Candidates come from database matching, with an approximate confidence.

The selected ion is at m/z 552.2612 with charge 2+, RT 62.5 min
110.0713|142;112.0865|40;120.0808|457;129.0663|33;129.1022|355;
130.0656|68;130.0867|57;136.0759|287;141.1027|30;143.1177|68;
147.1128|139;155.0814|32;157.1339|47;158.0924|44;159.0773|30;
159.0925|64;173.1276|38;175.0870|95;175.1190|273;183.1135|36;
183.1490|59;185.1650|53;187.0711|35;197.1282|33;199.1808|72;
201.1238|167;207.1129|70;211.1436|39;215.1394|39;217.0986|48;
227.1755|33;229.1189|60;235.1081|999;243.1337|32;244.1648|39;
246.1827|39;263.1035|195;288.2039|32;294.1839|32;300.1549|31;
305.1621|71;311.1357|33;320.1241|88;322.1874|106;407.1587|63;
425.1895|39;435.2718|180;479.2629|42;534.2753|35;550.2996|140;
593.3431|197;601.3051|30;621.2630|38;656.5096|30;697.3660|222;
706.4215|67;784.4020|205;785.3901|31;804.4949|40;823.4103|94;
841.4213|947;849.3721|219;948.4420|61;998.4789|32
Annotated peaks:
y1 +R	175.1190
y2 +F	322.1874
y5 +LDF	697.3660
y6 +S	784.4020
y7 +G	841.4213
b2 +FD	263.1035
b3 +G	320.1241
b4 +S	407.1587
y1-NH3	158.0924
y2-NH3	305.1621
y7-H2O	823.4103
a2	235.1081
int. SL-CO	173.1276
int. SL-H2O	183.1135
int. SL	201.1238
int. LD	229.1189
imm(R-NH3)	112.0865
imm(F)	120.0808
Best candidate: FDGSLDFFR [firm]
PTMs: none
Elemental formula: C52H70N12O15
Matched intensity: 55%
Cleavages seen: 5 of 8

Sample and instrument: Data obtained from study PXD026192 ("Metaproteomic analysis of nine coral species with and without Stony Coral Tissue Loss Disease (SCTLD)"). Recorded for this sample: organism: Pseudodiploria strigosa; material: coral nubbin (tissue with skeleton). Enzyme: trypsin. The spectra were recorded on Orbitrap Fusion Lumos.